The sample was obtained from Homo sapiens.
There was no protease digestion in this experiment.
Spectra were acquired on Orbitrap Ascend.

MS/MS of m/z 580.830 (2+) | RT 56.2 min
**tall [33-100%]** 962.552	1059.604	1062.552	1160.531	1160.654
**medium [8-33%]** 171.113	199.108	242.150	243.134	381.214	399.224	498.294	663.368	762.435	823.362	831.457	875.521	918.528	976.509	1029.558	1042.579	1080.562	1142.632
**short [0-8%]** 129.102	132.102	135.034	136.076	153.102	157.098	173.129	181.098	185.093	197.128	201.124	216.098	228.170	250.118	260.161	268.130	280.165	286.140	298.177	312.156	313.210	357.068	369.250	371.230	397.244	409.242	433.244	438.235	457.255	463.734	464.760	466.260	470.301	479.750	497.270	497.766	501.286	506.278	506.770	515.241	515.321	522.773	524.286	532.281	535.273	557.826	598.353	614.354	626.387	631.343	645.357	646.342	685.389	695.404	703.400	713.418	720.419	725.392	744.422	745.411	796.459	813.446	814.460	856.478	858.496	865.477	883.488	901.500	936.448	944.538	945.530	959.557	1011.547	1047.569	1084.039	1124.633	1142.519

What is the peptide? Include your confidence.
TPSLVKSTSQL (confidence 0.99)

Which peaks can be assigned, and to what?
ion	m/z
y1	132.102
int. PS-CO	157.098
a2	171.113
int. SL-CO	173.129
b2-H2O	181.098
int. PS	185.093
b2	199.108
int. SL	201.124
int. SQ	216.098
int. VK	228.170
y2-H2O	242.150
y2-NH3	243.134
y2	260.161
b3-H2O	268.130
int. PSL-H2O	280.165
b3	286.140
int. PSL	298.177
a4	371.230
b4-H2O	381.214
int. PSLV	397.244
b4	399.224
a5	470.301
b5	498.294
b10-H2O^2	506.278
b10-NH3^2	506.770
y5	535.273
b6	626.387
y6-H2O	645.357
y6-NH3	646.342
y6	663.368
b7-H2O	695.404
b7	713.418
y7-H2O	744.422
y7-NH3	745.411
y7	762.435
b8-H2O	796.459
b8	814.460
y8-NH3	858.496
y8	875.521
b9-H2O	883.488
b9	901.500
y9-H2O	944.538
y9-NH3	945.530
y9	962.552
b10-H2O	1011.547
b10	1029.558
y10-NH3	1042.579
y10	1059.604
p	1160.654

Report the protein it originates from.
ATP synthase F(0) complex subunit C2, mitochondrial (ATP5MC2, Q06055), residues 10 to 20.

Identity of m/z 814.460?
That peak, m/z 814.460, is b8: the first 8 residues (TPSLVKST), charge 1+.